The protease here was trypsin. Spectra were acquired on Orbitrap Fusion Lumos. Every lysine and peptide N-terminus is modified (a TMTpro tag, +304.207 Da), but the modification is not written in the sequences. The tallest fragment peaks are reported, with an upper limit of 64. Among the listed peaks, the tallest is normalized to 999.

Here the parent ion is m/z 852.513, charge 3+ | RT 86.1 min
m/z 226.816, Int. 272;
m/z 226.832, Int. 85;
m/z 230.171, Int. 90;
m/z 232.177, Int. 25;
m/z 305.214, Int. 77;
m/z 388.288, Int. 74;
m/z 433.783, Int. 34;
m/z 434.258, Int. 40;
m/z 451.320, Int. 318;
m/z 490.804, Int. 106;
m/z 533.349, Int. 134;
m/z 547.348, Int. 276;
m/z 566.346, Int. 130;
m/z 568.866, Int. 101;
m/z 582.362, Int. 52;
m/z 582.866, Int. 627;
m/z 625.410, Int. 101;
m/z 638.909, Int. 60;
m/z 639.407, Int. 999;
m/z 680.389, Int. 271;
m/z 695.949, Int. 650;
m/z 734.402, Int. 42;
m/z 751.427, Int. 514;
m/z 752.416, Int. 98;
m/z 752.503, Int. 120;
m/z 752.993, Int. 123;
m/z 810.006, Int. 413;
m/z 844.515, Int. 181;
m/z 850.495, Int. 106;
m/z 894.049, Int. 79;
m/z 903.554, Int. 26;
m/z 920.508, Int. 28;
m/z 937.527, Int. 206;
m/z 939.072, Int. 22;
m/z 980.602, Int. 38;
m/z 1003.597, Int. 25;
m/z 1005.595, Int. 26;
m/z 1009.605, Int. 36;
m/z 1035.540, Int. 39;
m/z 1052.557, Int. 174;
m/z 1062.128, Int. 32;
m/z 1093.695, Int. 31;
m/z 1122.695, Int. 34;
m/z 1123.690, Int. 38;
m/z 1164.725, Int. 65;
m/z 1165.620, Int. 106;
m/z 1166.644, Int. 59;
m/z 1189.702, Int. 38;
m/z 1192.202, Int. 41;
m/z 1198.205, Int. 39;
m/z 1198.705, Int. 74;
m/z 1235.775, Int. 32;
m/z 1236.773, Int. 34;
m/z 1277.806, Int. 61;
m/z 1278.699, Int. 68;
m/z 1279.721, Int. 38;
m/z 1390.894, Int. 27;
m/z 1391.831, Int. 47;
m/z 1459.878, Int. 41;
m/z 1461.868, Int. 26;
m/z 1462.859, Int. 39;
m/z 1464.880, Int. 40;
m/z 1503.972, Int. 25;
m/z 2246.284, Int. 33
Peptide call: EKNLALLLDSVANDK (confidence 0.99)
Modifications: only the fixed ones
Elemental formula: C95[13C]21H198N22[15N]6O34
Calculated monoisotopic mass: 2554.5152 Da
Explained intensity: 70%
Cleavages seen: 14 of 14
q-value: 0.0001
Residues the ladder does not order: none
Marked peaks:
305.214 tag ion
433.783 b2^2
434.258 b1
451.320 y1
490.804 b3^2
547.348 b4^2
566.346 y2
582.866 b5^2
639.407 b6^2
680.389 y3
695.949 b7^2
734.402 y4-NH3
751.427 y4
810.006 b9^2
844.515 b10-H2O^2
850.495 y5
894.049 b11-H2O^2
920.508 y6-NH3
937.527 y6
980.602 b3
1052.557 y7
1093.695 b4
1164.725 b5
1277.806 b6
1390.894 b7
1503.972 b8